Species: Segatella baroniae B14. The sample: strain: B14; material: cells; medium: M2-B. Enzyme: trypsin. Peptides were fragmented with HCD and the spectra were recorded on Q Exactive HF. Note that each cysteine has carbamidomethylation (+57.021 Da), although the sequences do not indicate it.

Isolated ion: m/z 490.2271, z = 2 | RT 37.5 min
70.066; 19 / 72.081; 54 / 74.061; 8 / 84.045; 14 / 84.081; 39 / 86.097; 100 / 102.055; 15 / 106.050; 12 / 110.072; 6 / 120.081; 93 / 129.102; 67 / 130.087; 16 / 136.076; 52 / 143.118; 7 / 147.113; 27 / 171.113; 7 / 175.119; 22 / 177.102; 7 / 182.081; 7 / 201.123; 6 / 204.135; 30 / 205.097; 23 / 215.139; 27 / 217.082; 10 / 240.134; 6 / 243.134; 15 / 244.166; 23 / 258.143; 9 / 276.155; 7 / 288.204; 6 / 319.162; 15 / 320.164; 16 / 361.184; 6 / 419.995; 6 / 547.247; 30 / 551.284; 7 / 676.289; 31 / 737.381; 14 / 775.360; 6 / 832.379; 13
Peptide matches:
- FGVEGEADR (0.99)
Molecular formula: C41H62N12O16
Theoretical neutral mass: 978.4407 Da
Error: -1.0 ppm
Explained intensity: 36%
Backbone bonds with an ion: 6 of 8
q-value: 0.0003
Order taken from the database: G5-E6, A7-D8
Matched peaks: 72.081 -> immonium V, 84.045 -> immonium E-H2O, 102.055 -> immonium E, 120.081 -> immonium F, 175.119 -> y1, 177.102 -> a2, 205.097 -> b2, 361.184 -> y3, 547.247 -> y5, 676.289 -> y6, 775.360 -> y7, 832.379 -> y8